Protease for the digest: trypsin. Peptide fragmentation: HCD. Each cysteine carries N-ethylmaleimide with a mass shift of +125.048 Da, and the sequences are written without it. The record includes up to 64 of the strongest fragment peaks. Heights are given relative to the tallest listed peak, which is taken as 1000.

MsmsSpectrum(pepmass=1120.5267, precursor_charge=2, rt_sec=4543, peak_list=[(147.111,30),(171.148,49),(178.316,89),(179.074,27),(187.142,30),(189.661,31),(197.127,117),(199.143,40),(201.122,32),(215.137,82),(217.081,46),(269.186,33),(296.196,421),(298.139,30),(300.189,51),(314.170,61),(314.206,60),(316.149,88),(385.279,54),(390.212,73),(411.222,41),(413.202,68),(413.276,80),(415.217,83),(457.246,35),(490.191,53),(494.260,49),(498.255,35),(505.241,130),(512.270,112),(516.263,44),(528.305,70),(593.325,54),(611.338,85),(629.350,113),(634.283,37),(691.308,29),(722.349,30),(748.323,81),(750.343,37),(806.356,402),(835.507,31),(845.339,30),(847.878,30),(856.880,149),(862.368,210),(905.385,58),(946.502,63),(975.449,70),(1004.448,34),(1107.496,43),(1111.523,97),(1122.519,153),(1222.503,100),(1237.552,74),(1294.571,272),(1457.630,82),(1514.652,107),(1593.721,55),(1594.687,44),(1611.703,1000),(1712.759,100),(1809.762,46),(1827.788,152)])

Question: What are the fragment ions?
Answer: y1 (147.111), y3 (390.212), y4 (505.241), y5 (634.283), y6 (748.323), y7 (862.368), y8 (975.449), y9 (1122.519), y10 (1237.552), y11 (1294.571), y12 (1457.630), y13 (1514.652), y14 (1611.703), y14^2+ (806.356), y15 (1712.759), y15^2+ (856.880), y16 (1827.788), b2 (215.137), b3 (314.206), b4 (413.276), b5 (528.305), b6 (629.350), y7-NH3 (845.339), y14-NH3 (1594.687), y15-H2O^2+ (847.878), y16-H2O (1809.762), y16-H2O^2+ (905.385), y18-H2O^2+ (1004.448), b2-H2O (197.127), b3-H2O (296.196), b6-H2O (611.338), a2 (187.142), a4 (385.279), precursor-H2O^2+ (1111.523), int. VV-CO (171.148), int. VV (199.143), int. TV (201.122), int. DT (217.081), int. VDT-H2O (298.139), int. TVV (300.189), int. VVD (314.170), int. VDT (316.149), int. VDTP (413.202), int. TVVD (415.217), int. PGYGD (490.191)

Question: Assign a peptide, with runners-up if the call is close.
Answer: {"LTVVDTPGYGDFINNEDGWK": "99%"}